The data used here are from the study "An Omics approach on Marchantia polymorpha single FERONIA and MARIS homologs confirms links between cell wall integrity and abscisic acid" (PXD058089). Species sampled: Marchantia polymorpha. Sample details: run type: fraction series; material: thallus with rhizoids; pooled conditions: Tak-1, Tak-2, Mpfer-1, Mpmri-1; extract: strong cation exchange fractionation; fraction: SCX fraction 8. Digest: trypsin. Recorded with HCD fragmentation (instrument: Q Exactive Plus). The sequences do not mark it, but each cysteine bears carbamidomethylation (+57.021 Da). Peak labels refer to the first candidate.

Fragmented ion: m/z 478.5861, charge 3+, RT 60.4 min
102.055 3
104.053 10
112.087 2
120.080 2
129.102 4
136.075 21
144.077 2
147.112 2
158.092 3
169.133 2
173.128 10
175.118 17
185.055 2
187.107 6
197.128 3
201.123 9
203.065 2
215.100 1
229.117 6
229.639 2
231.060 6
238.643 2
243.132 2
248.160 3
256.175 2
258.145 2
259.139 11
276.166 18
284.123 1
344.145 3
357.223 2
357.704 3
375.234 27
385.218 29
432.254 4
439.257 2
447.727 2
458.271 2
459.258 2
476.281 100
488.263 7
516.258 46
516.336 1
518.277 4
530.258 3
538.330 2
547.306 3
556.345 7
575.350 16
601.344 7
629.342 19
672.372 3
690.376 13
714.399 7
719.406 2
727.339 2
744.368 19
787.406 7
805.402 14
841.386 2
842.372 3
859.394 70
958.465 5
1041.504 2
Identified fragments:
ion	m/z
y1	175.118
y2	276.166
y3	375.234
y4	476.281
y4 2+	238.643
y5	575.350
y6	690.376
y7	805.402
b2	256.175
b3	385.218
b4	516.258
b5	629.342
b6	744.368
b7	859.394
b8	958.465
b9 2+	530.258
y1-NH3	158.092
y2-NH3	259.139
y4-H2O	458.271
y4-NH3	459.258
y4-H2O 2+	229.639
y6-H2O	672.372
b2-NH3 2+	120.080
b6-NH3	727.339
b7-H2O	841.386
b7-NH3	842.372
b9-H2O	1041.504
a3	357.223
a4	488.263
a5	601.344
internal-VT-CO	173.128
internal-DV-CO	187.107
internal-VT	201.123
internal-DD-CO	203.065
internal-DV	215.100
internal-VE	229.117
internal-DD	231.060
internal-LDD	344.145
immonium E	102.055
immonium M	104.053
immonium R-NH3	112.087
First choice: RVEMLDDVTVTR (0.99)
Molecular formula: C59H104N18O21S | Calculated monoisotopic mass: 1432.7344 Da | Precursor error: +1.4 ppm | Protein match: Large ribosomal subunit protein uL6 alpha-beta domain-containing protein (AXG93_1913s1940, A0A176WLA8) | Order not shown by the fragments: R1-V2